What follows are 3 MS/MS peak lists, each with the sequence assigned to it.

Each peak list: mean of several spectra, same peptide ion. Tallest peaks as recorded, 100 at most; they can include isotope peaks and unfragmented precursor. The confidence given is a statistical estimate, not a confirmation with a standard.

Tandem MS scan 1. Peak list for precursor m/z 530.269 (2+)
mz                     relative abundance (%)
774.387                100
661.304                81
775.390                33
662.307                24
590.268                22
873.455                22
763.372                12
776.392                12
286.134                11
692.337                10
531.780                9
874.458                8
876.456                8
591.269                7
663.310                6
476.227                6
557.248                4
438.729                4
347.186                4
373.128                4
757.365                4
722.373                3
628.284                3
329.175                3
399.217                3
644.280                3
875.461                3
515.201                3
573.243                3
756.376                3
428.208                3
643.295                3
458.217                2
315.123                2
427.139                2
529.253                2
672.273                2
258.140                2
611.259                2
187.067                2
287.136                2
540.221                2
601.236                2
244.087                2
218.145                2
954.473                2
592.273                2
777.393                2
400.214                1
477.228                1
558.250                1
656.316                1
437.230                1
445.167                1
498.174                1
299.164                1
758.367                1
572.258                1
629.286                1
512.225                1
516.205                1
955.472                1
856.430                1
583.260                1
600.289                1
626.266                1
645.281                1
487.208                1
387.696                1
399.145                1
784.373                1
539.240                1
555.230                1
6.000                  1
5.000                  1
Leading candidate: DAVLANEEAK - confident
Intensity explained: 82%
Bond coverage: 7 of 9
Explained peaks:
m/z 187.067: b2
m/z 218.145: y2
m/z 244.087: int(NE)
m/z 258.140: a3
m/z 286.134: b3
m/z 287.136: b3 isotope
m/z 299.164: int(LAN)
m/z 315.123: int(ANE)
m/z 329.175: y3-H2O
m/z 347.186: y3
m/z 373.128: int(NEE)
m/z 387.696: y7 2+
m/z 399.217: b4
m/z 400.214: b4 isotope
m/z 428.208: int(LANE)
m/z 437.230: y8 2+
m/z 458.217: y4-H2O
m/z 476.227: y4
m/z 477.228: y4 isotope
m/z 572.258: y5-H2O
m/z 573.243: y5-NH3
m/z 590.268: y5
m/z 591.269: y5 isotope
m/z 592.273: y5 2nd isotope
m/z 643.295: y6-H2O
m/z 644.280: y6-NH3
m/z 645.281: y6-NH3 isotope
m/z 661.304: y6
m/z 662.307: y6 isotope
m/z 663.310: y6 2nd isotope
m/z 756.376: y7-H2O
m/z 757.365: y7-NH3
m/z 758.367: y7-NH3 isotope
m/z 774.387: y7
m/z 775.390: y7 isotope
m/z 776.392: y7 2nd isotope
m/z 777.393: y7 3rd isotope
m/z 856.430: y8-NH3
m/z 873.455: y8
m/z 874.458: y8 isotope
m/z 875.461: y8 2nd isotope

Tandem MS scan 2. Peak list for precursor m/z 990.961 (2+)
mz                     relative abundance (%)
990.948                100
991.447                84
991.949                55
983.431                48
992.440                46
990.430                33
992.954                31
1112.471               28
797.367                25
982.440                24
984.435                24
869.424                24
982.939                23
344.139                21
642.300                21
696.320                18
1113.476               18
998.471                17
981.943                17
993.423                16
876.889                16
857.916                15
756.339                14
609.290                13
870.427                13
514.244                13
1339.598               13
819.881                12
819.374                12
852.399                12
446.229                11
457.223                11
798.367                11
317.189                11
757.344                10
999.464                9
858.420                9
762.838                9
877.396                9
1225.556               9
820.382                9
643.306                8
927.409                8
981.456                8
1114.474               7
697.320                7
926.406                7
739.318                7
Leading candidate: DLDLGQNLEGETSYEAAR - confident
Intensity explained: 88%
Bond coverage: 14 of 17
Explained peaks:
m/z 317.189: y3
m/z 344.139: b3
m/z 446.229: y4
m/z 457.223: b4
m/z 514.244: b5
m/z 609.290: y5
m/z 642.300: b6
m/z 643.306: b6 isotope
m/z 696.320: y6
m/z 697.320: y6 isotope
m/z 739.318: b7-NH3
m/z 756.339: b7
m/z 757.344: b7 isotope
m/z 762.838: y14 2+
m/z 797.367: y7
m/z 798.367: y7 isotope
m/z 819.374: y15 2+
m/z 819.881: y15 2+ isotope
m/z 820.382: y15 2+ 2nd isotope
m/z 852.399: b8-NH3
m/z 869.424: b8
m/z 870.427: b8 isotope
m/z 876.889: y16 2+
m/z 877.396: y16 2+ isotope
m/z 926.406: y8
m/z 927.409: y8 isotope
m/z 981.943: p-H2O 2+
m/z 982.440: p-NH3 2+
m/z 982.939: p-NH3 2+ isotope
m/z 983.431: y9
m/z 984.435: y9 isotope
m/z 990.948: p 2+
m/z 991.447: p 2+ isotope
m/z 991.949: p 2+ 2nd isotope
m/z 992.440: p 2+ 3rd isotope
m/z 998.471: b9
m/z 999.464: b9 isotope
m/z 1112.471: y10
m/z 1113.476: y10 isotope
m/z 1114.474: y10 2nd isotope
m/z 1225.556: y11
m/z 1339.598: y12

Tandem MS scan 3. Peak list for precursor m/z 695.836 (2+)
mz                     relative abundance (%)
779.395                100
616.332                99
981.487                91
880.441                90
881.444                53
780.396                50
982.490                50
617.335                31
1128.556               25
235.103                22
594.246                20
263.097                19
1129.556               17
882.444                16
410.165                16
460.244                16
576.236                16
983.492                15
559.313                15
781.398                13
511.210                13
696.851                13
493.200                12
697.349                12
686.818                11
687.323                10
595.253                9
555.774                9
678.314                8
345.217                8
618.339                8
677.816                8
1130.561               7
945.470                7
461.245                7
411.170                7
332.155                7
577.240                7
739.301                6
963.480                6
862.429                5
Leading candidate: DFFTTYGVDAVR - confident
Intensity explained: 91%
Bond coverage: 8 of 11
Explained peaks:
m/z 235.103: a2
m/z 263.097: b2
m/z 345.217: y3
m/z 410.165: b3
m/z 411.170: b3 isotope
m/z 460.244: y4
m/z 461.245: y4 isotope
m/z 493.200: b4-H2O
m/z 511.210: b4
m/z 555.774: y10-H2O 2+
m/z 559.313: y5
m/z 594.246: b5-H2O
m/z 595.253: b5-H2O isotope
m/z 616.332: y6
m/z 617.335: y6 isotope
m/z 618.339: y6 2nd isotope
m/z 686.818: p-H2O 2+
m/z 687.323: p-H2O 2+ isotope
m/z 779.395: y7
m/z 780.396: y7 isotope
m/z 781.398: y7 2nd isotope
m/z 862.429: y8-H2O
m/z 880.441: y8
m/z 881.444: y8 isotope
m/z 882.444: y8 2nd isotope
m/z 963.480: y9-H2O
m/z 981.487: y9
m/z 982.490: y9 isotope
m/z 983.492: y9 2nd isotope
m/z 1128.556: y10
m/z 1129.556: y10 isotope
m/z 1130.561: y10 2nd isotope

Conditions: Organism(s): Zea mays. Method used for fragmentation: CID.